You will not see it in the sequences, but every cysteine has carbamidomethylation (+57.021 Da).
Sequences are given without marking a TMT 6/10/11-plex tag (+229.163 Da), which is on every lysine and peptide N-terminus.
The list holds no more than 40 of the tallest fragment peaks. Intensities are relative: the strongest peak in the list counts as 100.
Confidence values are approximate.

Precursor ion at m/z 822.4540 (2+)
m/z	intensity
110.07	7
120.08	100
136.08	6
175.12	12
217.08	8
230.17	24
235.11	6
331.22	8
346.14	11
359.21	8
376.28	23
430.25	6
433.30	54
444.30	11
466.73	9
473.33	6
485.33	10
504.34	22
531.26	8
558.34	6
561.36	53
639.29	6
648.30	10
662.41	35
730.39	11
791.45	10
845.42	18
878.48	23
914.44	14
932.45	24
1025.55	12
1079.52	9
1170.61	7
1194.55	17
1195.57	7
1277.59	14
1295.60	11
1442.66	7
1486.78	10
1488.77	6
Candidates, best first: {"EALQQELEWLR": "75%"}
Peak labels: 175.12 = y1; 230.17 = whole tag; 331.22 = a1; 359.21 = b1; 430.25 = b2; 1170.61 = b8

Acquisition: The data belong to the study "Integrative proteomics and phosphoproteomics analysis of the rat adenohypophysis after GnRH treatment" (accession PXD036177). Derived from Rattus norvegicus. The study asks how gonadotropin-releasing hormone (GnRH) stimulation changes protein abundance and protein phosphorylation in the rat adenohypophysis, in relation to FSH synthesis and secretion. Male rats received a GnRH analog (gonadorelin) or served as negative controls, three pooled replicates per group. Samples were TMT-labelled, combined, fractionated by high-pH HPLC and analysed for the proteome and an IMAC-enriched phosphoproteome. Experimental condition: material: adenohypophysis; multiplexed conditions: negative control and GnRH (gonadorelin) treated. Proteolysis: trypsin. Peptides were fragmented with HCD and the spectra were recorded on Q Exactive HF.